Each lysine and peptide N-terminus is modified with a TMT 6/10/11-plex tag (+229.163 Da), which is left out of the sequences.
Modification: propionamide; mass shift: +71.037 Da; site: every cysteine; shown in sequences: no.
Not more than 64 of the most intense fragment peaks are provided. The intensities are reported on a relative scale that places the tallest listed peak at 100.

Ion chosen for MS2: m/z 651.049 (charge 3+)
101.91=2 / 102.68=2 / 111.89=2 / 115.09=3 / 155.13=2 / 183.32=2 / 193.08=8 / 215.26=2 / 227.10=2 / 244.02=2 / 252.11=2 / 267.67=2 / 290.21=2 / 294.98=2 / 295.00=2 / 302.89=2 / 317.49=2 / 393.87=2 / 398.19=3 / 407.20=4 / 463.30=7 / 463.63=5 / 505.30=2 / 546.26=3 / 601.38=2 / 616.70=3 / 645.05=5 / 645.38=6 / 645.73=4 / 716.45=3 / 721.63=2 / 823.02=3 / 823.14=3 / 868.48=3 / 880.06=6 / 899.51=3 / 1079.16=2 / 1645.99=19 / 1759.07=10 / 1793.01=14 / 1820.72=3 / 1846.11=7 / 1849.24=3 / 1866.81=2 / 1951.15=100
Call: KLNKTDEEISS (confidence 0.90)
Modifications: only the fixed ones; Formula: C76[13C]12H150N17[15N]3O28; Explained intensity: 20%; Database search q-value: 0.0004; Protein's organism: Mus musculus
Ions assigned: y2 (193.08) | parent-H2O+++ (645.05) | parent-NH3+++ (645.38) | b8 (1645.99) | b9 (1759.07) | b10 (1846.11)

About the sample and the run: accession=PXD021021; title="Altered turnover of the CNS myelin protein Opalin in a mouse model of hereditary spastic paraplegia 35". The origin of the sample is Mus musculus. Enzyme: trypsin. MS instrument: LTQ Orbitrap Velos. The peak lists were processed by MaxQuant, which moves fragments of known charge to their 1+ m/z.